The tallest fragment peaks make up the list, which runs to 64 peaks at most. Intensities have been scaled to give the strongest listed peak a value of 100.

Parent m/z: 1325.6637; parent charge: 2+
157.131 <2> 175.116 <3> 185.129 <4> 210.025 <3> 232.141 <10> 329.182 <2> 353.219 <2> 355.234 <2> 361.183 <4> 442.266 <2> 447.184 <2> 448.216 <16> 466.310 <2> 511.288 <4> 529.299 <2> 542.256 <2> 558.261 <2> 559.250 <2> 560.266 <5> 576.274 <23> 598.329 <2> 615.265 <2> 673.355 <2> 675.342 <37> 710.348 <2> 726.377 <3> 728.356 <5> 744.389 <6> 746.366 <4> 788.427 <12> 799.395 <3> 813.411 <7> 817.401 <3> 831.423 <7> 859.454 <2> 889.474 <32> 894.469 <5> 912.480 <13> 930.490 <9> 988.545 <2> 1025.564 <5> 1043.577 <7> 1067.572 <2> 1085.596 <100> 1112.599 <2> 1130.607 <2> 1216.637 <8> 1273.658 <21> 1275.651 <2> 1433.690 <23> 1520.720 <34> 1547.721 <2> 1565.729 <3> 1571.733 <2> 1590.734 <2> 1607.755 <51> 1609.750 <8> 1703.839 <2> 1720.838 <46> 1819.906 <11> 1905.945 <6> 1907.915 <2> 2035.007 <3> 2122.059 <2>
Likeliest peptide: AIIGSSSQSVLSSC[Carbamidomethyl]GMPVTIVQSEGR (prob. 0.99)
Calculated monoisotopic mass: 2649.3102 Da; Precursor mass error: +1.0 ppm; From protein: Cyst specific protein CSP 21, putative (ACA1_075240, L8HFK9); Position in protein: 145-170; Measured neutral mass: 2649.313 Da; Order not fixed by the main ion series: A1-I2, I3-G4
What each peak is: 157.131 a2, 175.116 y1, 185.129 b2, 232.141 y2, 355.234 b4, 361.183 y3, 442.266 b5, 448.216 y4, 511.288 b6-H2O, 529.299 b6, 558.261 y5-H2O, 559.250 y5-NH3, 576.274 y5, 675.342 y6, 726.377 b8-H2O, 744.389 b8, 788.427 y7, 813.411 b9-H2O, 831.423 b9, 889.474 y8, 912.480 b10-H2O, 930.490 b10, 988.545 y9, 1025.564 b11-H2O, 1043.577 b11, 1085.596 y10, 1112.599 b12-H2O, 1130.607 b12, 1216.637 y11, 1273.658 y12, 1433.690 y13, 1520.720 y14, 1547.721 b16-H2O, 1565.729 b16, 1590.734 y15-NH3, 1607.755 y15, 1720.838 y16, 1819.906 y17, 2035.007 y19

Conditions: The specimen is from Acanthamoeba castellanii str. Neff. The sample: strain: Neff; material: purified mature cyst walls. Proteins were proteolysed with trypsin.